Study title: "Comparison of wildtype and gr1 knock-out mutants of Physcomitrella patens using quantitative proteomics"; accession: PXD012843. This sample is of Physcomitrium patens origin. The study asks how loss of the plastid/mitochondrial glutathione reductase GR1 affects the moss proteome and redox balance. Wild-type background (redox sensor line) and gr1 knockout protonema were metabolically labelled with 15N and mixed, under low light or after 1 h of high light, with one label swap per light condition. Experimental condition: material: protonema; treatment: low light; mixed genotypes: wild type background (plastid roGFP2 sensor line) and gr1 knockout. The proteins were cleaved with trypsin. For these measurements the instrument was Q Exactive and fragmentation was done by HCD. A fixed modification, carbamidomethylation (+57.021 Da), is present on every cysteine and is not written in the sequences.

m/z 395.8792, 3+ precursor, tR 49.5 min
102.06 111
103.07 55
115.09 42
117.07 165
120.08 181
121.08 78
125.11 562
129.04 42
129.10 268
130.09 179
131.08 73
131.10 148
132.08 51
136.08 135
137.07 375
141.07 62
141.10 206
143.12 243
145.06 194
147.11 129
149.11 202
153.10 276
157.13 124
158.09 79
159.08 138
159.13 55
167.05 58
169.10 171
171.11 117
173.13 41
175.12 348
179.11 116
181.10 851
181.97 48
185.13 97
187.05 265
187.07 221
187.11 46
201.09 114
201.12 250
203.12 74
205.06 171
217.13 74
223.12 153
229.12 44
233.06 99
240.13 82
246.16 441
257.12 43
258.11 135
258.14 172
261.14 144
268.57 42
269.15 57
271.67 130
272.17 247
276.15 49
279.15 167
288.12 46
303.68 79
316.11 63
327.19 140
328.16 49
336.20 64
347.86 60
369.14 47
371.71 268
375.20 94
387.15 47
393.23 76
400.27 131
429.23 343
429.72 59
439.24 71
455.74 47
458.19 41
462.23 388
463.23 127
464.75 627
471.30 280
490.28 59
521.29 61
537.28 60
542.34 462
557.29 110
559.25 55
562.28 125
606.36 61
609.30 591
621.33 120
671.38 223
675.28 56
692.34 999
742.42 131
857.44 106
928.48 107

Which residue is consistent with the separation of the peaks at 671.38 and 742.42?
The gap equals 71.04 and corresponds to alanine (A), which has a residue mass of 71.04.

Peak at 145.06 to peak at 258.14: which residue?
The residue mass of leucine or isoleucine (L/I) is 113.08, which matches the gap of 113.08.

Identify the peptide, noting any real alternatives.
SGLADAEAAKPR
Confidence: secure, 99%

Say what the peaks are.
y1+ (175.12); y2+ (272.17); y3+ (400.27); y4+ (471.30); y5+ (542.34); y5++ (271.67); y6+ (671.38); y6++ (336.20); y7+ (742.42); y7++ (371.71); y8+ (857.44); y8++ (429.23); y9+ (928.48); y9++ (464.75); y10++ (521.29); y10+++ (347.86); b2+ (145.06); b3+ (258.14); y1-NH3+ (158.09); y6-H2O++ (327.19); y9-H2O++ (455.74); b3-H2O+ (240.13); a2+ (117.07); int(ADA) (258.11); int(DAE) (316.11); int(ADAE) (387.15); imm(E) (102.06)